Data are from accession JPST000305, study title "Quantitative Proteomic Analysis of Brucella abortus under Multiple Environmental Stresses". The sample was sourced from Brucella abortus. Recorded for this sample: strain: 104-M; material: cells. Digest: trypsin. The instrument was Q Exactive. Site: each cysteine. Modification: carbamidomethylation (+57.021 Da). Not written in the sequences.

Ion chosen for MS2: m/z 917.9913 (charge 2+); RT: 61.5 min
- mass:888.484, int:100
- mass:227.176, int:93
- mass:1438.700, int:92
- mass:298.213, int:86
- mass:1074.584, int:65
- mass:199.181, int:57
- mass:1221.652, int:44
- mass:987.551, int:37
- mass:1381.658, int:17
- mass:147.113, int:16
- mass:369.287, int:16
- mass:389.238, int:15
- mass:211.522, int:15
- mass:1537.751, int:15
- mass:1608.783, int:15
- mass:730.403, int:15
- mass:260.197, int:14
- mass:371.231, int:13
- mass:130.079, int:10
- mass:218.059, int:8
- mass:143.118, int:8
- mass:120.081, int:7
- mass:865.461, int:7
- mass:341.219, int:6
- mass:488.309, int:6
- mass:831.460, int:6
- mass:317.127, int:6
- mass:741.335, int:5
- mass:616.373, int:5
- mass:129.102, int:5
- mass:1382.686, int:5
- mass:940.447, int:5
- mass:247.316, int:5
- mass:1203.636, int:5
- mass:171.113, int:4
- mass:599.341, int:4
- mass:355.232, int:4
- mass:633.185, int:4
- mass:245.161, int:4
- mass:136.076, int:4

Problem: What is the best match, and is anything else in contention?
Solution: LIAVGCFSVGTNQVELK [confident]

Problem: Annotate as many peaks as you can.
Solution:
| m/z | ion |
|---|---|
| 147.113 | y1 |
| 260.197 | y2 |
| 389.238 | y3 |
| 488.309 | y4 |
| 616.373 | y5 |
| 730.403 | y6 |
| 831.460 | y7 |
| 888.484 | y8 |
| 987.551 | y9 |
| 1074.584 | y10 |
| 1221.652 | y11 |
| 1438.700 | y13 |
| 1537.751 | y14 |
| 227.176 | b2 |
| 298.213 | b3 |
| 129.102 | y1-H2O |
| 371.231 | y3-H2O |
| 599.341 | y5-NH3 |
| 1203.636 | y11-H2O |
| 199.181 | a2 |
| 143.118 | AV-CO internal |
| 171.113 | AV internal |
| 218.059 | GC internal |
| 317.127 | VGC internal |
| 341.219 | IAVG internal |
| 120.081 | F immonium |

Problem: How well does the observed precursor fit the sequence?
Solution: We calculate m/z 917.9902, so the error is +1.2 ppm.

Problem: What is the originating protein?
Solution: D-3-phosphoglycerate dehydrogenase (serA-2, Q577L4), residues 77 to 93.

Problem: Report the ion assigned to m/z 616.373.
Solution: The m/z 616.373 peak is y5, meaning the last 5 residues (QVELK), charge 1+.

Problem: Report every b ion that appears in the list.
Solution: b2 and b3.